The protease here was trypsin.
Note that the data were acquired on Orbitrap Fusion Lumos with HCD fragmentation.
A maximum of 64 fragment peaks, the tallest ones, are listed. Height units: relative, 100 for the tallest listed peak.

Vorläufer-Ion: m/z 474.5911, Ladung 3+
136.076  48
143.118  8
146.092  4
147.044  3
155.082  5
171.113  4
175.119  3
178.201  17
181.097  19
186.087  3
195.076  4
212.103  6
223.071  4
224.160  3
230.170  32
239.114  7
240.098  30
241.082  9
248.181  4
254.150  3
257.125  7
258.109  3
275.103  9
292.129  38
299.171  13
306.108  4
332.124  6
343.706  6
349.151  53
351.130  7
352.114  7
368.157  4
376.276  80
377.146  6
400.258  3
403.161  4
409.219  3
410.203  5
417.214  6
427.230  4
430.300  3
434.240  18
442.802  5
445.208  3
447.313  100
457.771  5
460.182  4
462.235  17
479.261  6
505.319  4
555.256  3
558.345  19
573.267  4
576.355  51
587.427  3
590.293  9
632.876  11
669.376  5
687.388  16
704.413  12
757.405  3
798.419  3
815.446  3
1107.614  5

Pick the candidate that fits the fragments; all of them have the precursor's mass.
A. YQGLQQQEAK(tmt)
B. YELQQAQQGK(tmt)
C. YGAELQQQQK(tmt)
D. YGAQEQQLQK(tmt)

Choice A (YQGLQQQEAK(tmt)). The counts of b and y ions that match are 9 for A, 1 for B, 2 for C and 2 for D.

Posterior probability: 0.99
Peak annotations: 447.313 -> y2, 376.276 -> y1, 349.151 -> b3, 576.355 -> y3, 136.076 -> Y immonium, 292.129 -> b2, 230.170 -> tag ion, 240.098 -> int. QE-18, 558.345 -> y3-18, 434.240 -> a4, 462.235 -> b4, 687.388 -> y4-17, 299.171 -> int. QGL, 704.413 -> y4, 275.103 -> b2-17, 590.293 -> b5, 143.118 -> int. GL-28, 257.125 -> int. QQ, 343.706 -> y4-18^2, 332.124 -> b3-17, 573.267 -> b5-17, 171.113 -> int. GL, 427.230 -> int. QGLQ, 815.446 -> y5-17, 258.109 -> int. QE, 186.087 -> int. QG, 224.160 -> y2^2, 445.208 -> b4-17